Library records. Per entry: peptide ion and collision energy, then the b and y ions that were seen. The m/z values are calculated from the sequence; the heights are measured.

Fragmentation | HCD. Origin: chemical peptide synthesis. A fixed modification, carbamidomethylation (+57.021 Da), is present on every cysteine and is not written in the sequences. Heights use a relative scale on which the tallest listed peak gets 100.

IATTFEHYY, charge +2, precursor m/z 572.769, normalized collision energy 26
182.08 8 y1+
185.13 53 b2+
286.18 10 b3+
345.14 7 y2+
430.18 3 y6++
480.71 10 y7++
482.20 12 y3+
611.25 10 y4+
758.31 28 y5+
800.39 3 b7+
859.36 30 y6+
960.41 100 y7+
963.46 3 b8+
1031.45 43 y8+

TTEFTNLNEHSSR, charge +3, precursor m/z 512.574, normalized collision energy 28
203.10 77 b2+
243.62 4 y4++
262.15 6 y2+
308.15 2 y5++
332.15 9 b3+
349.18 18 y3+
365.17 9 y6++
421.71 12 y7++
478.73 32 y8++
486.24 29 y4+
529.25 76 y9++
594.27 15 b10++
602.79 100 y10++
615.28 11 y5+
667.31 97 y11++
717.83 15 y12++
729.33 24 y6+
842.41 9 y7+
956.45 9 y8+
1057.50 8 y9+

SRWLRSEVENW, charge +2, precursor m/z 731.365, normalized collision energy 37
205.10 51 y1+
244.14 31 b2+
319.14 18 y2+
350.21 26 b5++
393.72 8 b6++
430.22 5 b3+
458.24 67 b7++
507.78 13 b8++
543.30 23 b4+
572.30 100 b9++
629.32 33 b10++
687.85 5 y10++
699.40 5 b5+
919.43 5 y7+
1032.51 23 y8+
1143.59 8 b9+
1218.59 36 y9+

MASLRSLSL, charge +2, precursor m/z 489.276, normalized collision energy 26
132.10 14 y1+
203.08 35 b2+
219.13 30 y2+
290.12 5 b3+
380.21 2 b7++
388.24 2 y7++
423.73 6 b8++
559.30 4 b5+
575.35 10 y5+
646.33 4 b6+
688.44 10 y6+
759.42 30 b7+
775.47 100 y7+
846.50 59 y8+

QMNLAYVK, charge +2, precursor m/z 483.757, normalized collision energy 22
147.11 32 y1+
246.18 24 y2+
260.11 11 b2+
354.21 10 y6++
374.15 2 b3+
409.24 45 y3+
419.73 2 y7++
480.28 100 y4+
487.23 1 b4+
558.27 1 b5+
593.37 20 y5+
707.41 49 y6+
721.33 2 b6+
820.40 2 b7+
838.45 8 y7+

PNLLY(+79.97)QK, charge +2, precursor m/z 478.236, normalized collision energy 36
147.11 15 y1+
212.10 100 b2+
275.17 19 y2+
325.19 31 b3+
438.27 5 b4+
518.20 89 y3+
631.29 47 y4+
681.30 4 b5+
744.37 33 y5+
858.41 28 y6+

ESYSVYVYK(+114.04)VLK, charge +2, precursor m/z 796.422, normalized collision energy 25
147.11 7 y1+
217.08 5 b2+
260.20 5 y2+
359.27 6 y3+
380.15 5 b3+
467.18 7 b4+
513.80 1 y7++
563.34 2 y8++
566.25 5 b5+
601.40 10 y4+
606.85 3 y9++
688.38 12 y10++
729.31 4 b6+
731.90 3 y11++
764.47 31 y5+
828.38 2 b7+
863.53 29 y6+
1026.60 100 y7+
1125.67 19 y8+
1212.70 24 y9+
1233.58 2 b9+
1332.65 2 b10+
1375.76 4 y10+
1445.73 3 b11+

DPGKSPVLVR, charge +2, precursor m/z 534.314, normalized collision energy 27
175.12 1 y1+
213.09 2 b2+
398.20 3 b4+
399.76 2 y7++
428.27 5 y8++
476.80 100 y9++
485.24 1 b5+
583.39 9 y5+
670.42 15 y6+
798.52 2 y7+
855.54 3 y8+

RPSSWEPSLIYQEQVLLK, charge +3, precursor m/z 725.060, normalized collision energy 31
147.11 28 y1+
187.14 2 y3++
260.20 26 y2+
372.18 7 b6++
373.28 23 y3+
428.23 6 b4+
464.22 5 b8++
472.35 17 y4+
510.79 11 y8++
520.76 10 b9++
577.30 6 b10++
600.41 19 y5+
614.30 15 b5+
729.45 43 y6+
743.35 97 b6+
787.39 6 b13++
857.51 41 y7+
900.95 3 b15++
927.43 54 b8+
1020.57 91 y8+
1040.52 100 b9+
1133.66 22 y9+
1153.60 41 b10+
1316.66 11 b11+
1333.77 5 y11+

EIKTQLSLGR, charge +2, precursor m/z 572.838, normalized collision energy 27
175.12 3 y1+
232.14 8 y2+
243.13 5 b2+
345.22 5 y3+
371.23 6 b3+
432.26 26 y4+
451.77 100 y8++
472.28 7 b4+
508.32 34 y9++
545.34 25 y5+
600.34 3 b5+
673.40 36 y6+
713.42 2 b6+
774.45 83 y7+
902.54 26 y8+

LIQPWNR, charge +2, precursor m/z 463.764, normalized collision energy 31
175.12 14 y1+
227.18 25 b2+
286.65 4 y4++
289.16 13 y2+
355.23 7 b3+
475.24 9 y3+
572.29 100 y4+
700.35 51 y5+
813.44 5 y6+